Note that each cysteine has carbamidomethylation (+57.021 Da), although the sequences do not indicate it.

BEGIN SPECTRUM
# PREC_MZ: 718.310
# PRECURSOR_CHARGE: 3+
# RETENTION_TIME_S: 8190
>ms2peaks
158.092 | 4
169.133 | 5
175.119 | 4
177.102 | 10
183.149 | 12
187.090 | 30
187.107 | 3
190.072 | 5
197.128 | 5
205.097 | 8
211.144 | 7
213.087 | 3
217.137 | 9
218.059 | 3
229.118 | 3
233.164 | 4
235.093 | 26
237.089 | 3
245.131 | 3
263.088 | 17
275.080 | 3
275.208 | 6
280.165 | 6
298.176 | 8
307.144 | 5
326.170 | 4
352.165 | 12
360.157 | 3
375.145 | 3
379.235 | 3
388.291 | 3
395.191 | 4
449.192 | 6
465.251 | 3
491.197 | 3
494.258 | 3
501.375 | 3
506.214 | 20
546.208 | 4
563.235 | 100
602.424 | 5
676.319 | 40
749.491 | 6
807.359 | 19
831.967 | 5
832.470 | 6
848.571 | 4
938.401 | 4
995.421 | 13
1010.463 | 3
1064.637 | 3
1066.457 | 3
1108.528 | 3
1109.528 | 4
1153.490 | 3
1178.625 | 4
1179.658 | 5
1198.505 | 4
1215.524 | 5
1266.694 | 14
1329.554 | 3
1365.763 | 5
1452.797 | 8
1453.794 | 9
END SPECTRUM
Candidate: GFFLGCGFNSAGMMLGGGCGR, secure
Theoretical neutral mass: 2151.9111 Da; Cleavages seen: 13 of 20; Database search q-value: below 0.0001; From protein: Sarcosine dehydrogenase, mitochondrial (sardh, A0A8C4NZ72); Location: 399-419; Species: Dicentrarchus labrax; Order not shown by the fragments: G1-F2, G5-N9, G18-G20
Peak identities: y1 175.119, y4 449.192, y5 506.214, y6 563.235, y7 676.319, y8 807.359, y9 938.401, y10 995.421, y11 1066.457, y12 1153.490, b2 205.097, b3 352.165, b4 465.251, b12 1215.524, y1-NH3 158.092, y3-NH3 375.145, y6-NH3 546.208, b12-NH3 1198.505, a2 177.102, int(ML-CO) 217.137, int(GC) 218.059, int(MM-CO) 235.093, int(ML) 245.131, int(MM) 263.088, int(GCG) 275.080

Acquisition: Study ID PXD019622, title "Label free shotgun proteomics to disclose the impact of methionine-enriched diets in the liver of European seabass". The sample under study is from Dicentrarchus labrax. Experimental condition: material: liver; time: 85 days of feeding. Enzyme: trypsin. The instrument used was Q Exactive.